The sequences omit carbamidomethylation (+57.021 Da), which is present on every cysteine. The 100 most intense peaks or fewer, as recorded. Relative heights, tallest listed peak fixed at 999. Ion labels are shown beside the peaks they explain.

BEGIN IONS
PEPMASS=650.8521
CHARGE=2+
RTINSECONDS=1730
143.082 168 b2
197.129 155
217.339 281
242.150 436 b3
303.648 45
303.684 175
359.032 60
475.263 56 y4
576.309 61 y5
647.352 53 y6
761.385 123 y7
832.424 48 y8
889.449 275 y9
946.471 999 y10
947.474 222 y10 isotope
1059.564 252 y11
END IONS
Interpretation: AAVIGGANATSNVR
Chance of being right: 99%
Modifications: none; Elemental formula: C53H93N19O19; Theoretical neutral mass: 1299.6895 Da; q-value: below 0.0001; From protein: Nicotinate phosphoribosyltransferase (IGS65_005590, A0AAX1K0Z5); Observed mass: 1299.690 Da

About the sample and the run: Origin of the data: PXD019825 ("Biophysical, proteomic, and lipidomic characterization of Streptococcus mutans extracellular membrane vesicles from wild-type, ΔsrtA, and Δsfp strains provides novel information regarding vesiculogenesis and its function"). The sample was sourced from Streptococcus mutans serotype C. Sample conditions: material: cytoplasmic membrane; medium: Terleckyj defined medium; genotype: wild type. The sample was digested using trypsin. The mass spectrometer used for acquisition was Q Exactive HF.